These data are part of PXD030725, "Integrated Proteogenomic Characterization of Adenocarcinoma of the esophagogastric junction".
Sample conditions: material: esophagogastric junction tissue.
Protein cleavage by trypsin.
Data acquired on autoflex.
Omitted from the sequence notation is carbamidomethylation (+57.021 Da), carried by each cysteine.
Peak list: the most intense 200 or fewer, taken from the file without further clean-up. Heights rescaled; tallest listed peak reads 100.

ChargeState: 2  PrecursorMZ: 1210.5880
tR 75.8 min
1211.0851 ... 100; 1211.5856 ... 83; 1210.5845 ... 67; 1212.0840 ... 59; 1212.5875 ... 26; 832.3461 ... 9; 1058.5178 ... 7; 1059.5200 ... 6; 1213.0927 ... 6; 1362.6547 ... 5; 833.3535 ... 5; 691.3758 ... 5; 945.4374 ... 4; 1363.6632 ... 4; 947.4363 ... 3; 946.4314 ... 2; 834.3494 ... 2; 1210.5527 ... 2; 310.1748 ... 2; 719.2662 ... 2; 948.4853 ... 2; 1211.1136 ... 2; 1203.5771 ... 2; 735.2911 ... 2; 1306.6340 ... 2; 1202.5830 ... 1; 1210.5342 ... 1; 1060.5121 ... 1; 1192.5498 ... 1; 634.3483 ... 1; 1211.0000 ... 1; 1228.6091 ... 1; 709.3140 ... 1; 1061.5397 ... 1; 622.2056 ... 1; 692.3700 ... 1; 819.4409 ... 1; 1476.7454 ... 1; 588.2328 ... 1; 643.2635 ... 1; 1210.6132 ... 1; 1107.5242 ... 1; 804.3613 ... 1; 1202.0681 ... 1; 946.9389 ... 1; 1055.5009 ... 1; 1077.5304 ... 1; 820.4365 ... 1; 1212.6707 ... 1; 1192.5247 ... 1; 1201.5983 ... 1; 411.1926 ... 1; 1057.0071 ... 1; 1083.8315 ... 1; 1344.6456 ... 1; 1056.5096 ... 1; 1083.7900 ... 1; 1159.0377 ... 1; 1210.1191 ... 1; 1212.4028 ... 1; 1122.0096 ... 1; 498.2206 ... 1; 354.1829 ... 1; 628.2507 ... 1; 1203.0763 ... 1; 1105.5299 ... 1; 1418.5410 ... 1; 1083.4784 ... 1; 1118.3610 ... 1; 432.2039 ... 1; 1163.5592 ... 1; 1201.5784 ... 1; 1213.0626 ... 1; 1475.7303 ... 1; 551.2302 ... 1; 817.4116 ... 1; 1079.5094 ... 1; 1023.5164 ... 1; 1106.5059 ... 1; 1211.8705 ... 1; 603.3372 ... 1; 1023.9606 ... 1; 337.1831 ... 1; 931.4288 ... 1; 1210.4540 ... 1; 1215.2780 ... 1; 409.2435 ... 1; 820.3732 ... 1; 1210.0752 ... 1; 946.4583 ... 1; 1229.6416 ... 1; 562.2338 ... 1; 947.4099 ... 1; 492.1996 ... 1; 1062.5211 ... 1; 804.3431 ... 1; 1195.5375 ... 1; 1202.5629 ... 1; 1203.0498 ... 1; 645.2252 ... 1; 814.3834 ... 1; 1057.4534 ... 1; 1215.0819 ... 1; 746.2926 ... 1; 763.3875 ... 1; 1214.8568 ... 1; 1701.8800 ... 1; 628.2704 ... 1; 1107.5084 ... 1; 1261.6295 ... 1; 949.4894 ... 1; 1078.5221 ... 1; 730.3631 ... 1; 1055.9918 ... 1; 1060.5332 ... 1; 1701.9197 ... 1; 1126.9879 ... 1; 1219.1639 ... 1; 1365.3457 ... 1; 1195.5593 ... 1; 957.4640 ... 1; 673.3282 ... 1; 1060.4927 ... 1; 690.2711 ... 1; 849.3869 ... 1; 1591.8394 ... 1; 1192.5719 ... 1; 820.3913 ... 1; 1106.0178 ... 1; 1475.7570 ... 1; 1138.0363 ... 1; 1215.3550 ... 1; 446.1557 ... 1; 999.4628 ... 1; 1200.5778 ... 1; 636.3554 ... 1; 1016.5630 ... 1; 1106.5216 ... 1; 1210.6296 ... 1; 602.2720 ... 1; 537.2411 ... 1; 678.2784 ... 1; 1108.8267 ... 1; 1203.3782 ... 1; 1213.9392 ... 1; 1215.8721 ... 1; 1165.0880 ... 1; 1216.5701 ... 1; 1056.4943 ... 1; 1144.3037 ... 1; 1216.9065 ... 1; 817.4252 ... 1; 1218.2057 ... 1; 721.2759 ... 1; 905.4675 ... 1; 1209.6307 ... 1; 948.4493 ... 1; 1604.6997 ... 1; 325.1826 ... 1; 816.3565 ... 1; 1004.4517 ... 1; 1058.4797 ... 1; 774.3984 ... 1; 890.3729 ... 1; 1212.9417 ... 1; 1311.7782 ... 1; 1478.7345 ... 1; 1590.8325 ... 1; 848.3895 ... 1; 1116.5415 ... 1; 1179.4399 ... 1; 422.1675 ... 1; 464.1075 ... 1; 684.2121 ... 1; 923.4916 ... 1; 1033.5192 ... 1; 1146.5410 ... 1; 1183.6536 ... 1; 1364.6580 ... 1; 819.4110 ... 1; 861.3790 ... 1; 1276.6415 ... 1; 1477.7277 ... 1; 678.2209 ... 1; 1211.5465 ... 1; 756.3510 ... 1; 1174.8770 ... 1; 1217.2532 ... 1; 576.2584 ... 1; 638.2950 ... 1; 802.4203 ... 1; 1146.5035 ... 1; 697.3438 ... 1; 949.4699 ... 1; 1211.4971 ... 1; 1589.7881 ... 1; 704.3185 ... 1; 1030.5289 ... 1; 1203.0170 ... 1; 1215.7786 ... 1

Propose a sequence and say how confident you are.
PLGCCMILIGIDEEQGPQVYK [99%]

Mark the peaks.
310.17 (y(2)), 409.24 (y(3)), 634.35 (y(5)), 691.38 (y(6)), 819.44 (y(7)), 948.49 (y(8)), 1077.53 (y(9)), 1192.55 (y(10)), 1362.65 (y(12)), 1475.73 (y(13)), 1701.92 (y(15)), 1105.53 (y(19)++), 588.23 (b(5)), 719.27 (b(6)), 832.35 (b(7)), 945.44 (b(8)), 1058.52 (b(9)), 1228.61 (b(11)), 802.42 (y(7)-NH3), 1060.49 (y(9)-NH3), 1344.65 (y(12)-H2O), 673.33 (y(12)-NH3++), 804.36 (a(7)), 1030.53 (a(9)), 1201.58 (precursor-H2O++), 1210.58 (precursor++), 833.35 (b(7) iso1), 834.35 (b(7) iso2), 949.49 (y(8) iso1), 1059.52 (b(9) iso1), 1363.66 (y(12) iso1), 1364.66 (y(12) iso2), 1476.75 (y(13) iso1)

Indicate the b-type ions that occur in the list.
b5, b6, b7, b8, b9 and b11.

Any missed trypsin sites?
Count: 0.

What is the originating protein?
Proteasome subunit alpha type-6 (PSMA6, P60900), residues 133 to 153.

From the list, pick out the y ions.
y2, y3, y5, y6, y7, y8, y9, y10, y12, y13, y15 and y19.